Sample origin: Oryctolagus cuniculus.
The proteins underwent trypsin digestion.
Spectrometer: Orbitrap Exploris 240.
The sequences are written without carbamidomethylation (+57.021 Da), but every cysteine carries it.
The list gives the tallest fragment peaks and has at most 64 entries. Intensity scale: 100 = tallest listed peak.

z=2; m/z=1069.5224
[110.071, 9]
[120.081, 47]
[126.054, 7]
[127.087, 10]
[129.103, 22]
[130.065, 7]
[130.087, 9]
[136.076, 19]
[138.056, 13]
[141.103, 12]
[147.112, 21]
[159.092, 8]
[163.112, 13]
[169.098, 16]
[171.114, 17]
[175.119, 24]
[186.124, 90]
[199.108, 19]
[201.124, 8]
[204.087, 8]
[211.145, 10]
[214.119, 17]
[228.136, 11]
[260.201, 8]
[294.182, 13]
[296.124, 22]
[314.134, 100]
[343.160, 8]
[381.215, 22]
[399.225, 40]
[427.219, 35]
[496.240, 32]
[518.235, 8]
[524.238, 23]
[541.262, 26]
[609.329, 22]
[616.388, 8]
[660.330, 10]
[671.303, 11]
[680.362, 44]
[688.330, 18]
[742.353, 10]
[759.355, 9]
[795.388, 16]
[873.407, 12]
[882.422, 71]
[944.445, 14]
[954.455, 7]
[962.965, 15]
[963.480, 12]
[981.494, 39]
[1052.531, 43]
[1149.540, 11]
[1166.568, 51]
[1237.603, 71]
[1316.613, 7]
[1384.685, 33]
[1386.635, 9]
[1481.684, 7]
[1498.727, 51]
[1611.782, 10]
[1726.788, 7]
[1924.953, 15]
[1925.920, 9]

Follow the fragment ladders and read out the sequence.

A precursor at m/z 1069.5224 with charge 2+ means a neutral mass of 2137.030 Da.

The y ladder begins at 19.018 (water plus a proton) and is read from the C-terminus:
y1 147.112: +128.094 = K
y2 294.182: +147.070 = F
y3 381.215: +87.033 = S
y4 496.240: +115.025 = D
y5 609.329: +113.089 = L/I
y6 680.362: +71.033 = A
y7 795.388: +115.026 = D
y8 882.422: +87.034 = S
y9 981.494: +99.072 = V
y10 1052.531: +71.037 = A
y11 1166.568: +114.037 = N
y12 1237.603: +71.035 = A
y13 1384.685: +147.082 = F
y14 1498.727: +114.042 = N
y? 1924.953: +426.226 = unidentified residues
Remainder from the last y ion to MH+: 213.08 = unidentified residues

Result: (213.08 Da)(426.226 Da)NFANAVSDALDSFK, incomplete where a mass is shown. L is written for L/I.

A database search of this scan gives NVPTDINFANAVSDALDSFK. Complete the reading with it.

213.08 = NV (calculated 213.111)
426.226 = PTDI (calculated 426.211)
Peptide mass: 2137.033 Da (calculated).

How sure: 99%
Peaks accounted for: {"120.081": "imm F", "129.103": "y1-H2O", "130.087": "y1-NH3", "147.112": "y1", "171.114": "int AV", "186.124": "a2", "199.108": "int PT", "214.119": "b2", "228.136": "int IN", "294.182": "y2", "296.124": "int PTD-H2O", "314.134": "int PTD", "343.160": "int DIN", "381.215": "y3", "427.219": "int PTDI", "496.240": "y4", "541.262": "int PTDIN", "609.329": "y5", "680.362": "y6", "688.330": "int PTDINF", "795.388": "y7", "882.422": "y8", "954.455": "b9-H2O", "962.965": "y18++", "963.480": "y9-H2O", "981.494": "y9", "1052.531": "y10", "1149.540": "y11-NH3", "1166.568": "y11", "1237.603": "y12", "1384.685": "y13", "1481.684": "y14-NH3", "1498.727": "y14", "1611.782": "y15", "1924.953": "y18"}